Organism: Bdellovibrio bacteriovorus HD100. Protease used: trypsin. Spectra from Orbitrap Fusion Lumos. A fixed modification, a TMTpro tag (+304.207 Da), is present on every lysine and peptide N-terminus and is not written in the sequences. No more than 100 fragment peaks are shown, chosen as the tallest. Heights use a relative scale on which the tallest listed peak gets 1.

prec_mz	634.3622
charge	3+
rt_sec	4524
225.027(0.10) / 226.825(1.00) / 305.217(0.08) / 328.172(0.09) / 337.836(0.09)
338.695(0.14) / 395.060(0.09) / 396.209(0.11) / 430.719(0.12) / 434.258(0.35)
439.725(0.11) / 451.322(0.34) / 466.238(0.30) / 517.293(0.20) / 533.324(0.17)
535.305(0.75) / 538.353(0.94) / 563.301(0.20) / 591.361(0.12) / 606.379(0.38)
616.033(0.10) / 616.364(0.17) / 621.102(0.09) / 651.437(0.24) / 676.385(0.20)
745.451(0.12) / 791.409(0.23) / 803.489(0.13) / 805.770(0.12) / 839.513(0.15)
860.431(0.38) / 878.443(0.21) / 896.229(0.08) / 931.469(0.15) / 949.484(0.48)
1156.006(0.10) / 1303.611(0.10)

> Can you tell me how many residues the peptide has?
12 residues.

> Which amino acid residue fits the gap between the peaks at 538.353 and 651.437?
The two peaks differ by 113.084; this matches leucine or isoleucine (L/I), residue mass 113.084.

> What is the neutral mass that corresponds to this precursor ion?
Result 1900.065 Da; calc: (m/z − 1.00728) × 3.

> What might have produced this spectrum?
EELDSAISTLSK [0.99]

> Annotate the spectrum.
451.322 = y1; 538.353 = y2; 651.437 = y3; 839.513 = y5; 434.258 = b1; 563.301 = b2; 676.385 = b3; 791.409 = b4; 878.443 = b5; 949.484 = b6; 860.431 = b5-H2O; 931.469 = b6-H2O; 535.305 = a2; 305.217 = intact tag

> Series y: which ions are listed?
y1, y2, y3 and y5.

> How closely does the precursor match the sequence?
m/z (calc) = 634.3623; error = -0.1 ppm.

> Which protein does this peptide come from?
Isopenicillin N epimerase (Bd2034, Q6MLH6), residues 380 to 391.

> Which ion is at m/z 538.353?
Identity of m/z 538.353: y2 - the last 2 residues (SK), charge 1+.